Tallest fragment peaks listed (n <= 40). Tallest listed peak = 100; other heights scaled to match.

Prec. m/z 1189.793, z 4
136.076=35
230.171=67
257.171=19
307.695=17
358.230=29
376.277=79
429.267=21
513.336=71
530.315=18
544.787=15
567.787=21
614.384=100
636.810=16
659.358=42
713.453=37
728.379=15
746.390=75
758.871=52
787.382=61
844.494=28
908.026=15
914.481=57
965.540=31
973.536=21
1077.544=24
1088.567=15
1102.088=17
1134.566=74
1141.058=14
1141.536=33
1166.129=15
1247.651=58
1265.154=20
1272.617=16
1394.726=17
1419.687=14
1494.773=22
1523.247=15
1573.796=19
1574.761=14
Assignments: 376.277 = y1 | 513.336 = y2 | 257.171 = y2²⁺ | 614.384 = y3 | 307.695 = y3²⁺ | 713.453 = y4 | 844.494 = y5 | 973.536 = y6 | 1088.567 = y7 | 544.787 = y7²⁺ | 358.230 = b1 | 429.267 = b2 | 530.315 = b3 | 659.358 = b4 | 746.390 = b5 | 914.481 = b7 | 1077.544 = b8 | 1134.566 = b9 | 1247.651 = b10 | 908.026 = b13²⁺ | 965.540 = b14²⁺ | 1102.088 = b17²⁺ | 1166.129 = b18²⁺ | 1272.617 = y9-H3PO4 | 636.810 = y9-H3PO4²⁺ | 1419.687 = y10-H3PO4 | 758.871 = y11-H3PO4²⁺ | 787.382 = y12-H3PO4²⁺ | 728.379 = b5-H2O | 1265.154 = b20-H3PO4²⁺ | 136.076 = immonium Y | 230.171 = cleaved tag
Proposed peptide: [TMT6plex]-QATESPAYGIPLK[TMT6plex]DGSEQT[Phospho]DEEAEGPFS[Phospho]DDEMVTHK[TMT6plex]
Confidence: 70%
Could also be: [TMT6plex]-QATESPAYGIPLK[TMT6plex]DGS[Phospho]EQTDEEAEGPFS[Phospho]DDEMVTHK[TMT6plex] (prob. 25%)
Neutral mass: 4755.143 Da

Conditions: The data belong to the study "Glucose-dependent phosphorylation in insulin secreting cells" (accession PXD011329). The sample material stems from Rattus norvegicus. Experimental condition: strain: INS-1E; material: cell lysate; medium: Krebs-Ringer bicarbonate HEPES buffer; extract: TiO2 phosphopeptide-enriched; multiplexed conditions: high glucose 16.7 mM and low glucose 2.5 mM at 5, 30 and 60 min. Digestion of the proteins employed trypsin. Acquisition was done on LTQ Orbitrap Elite.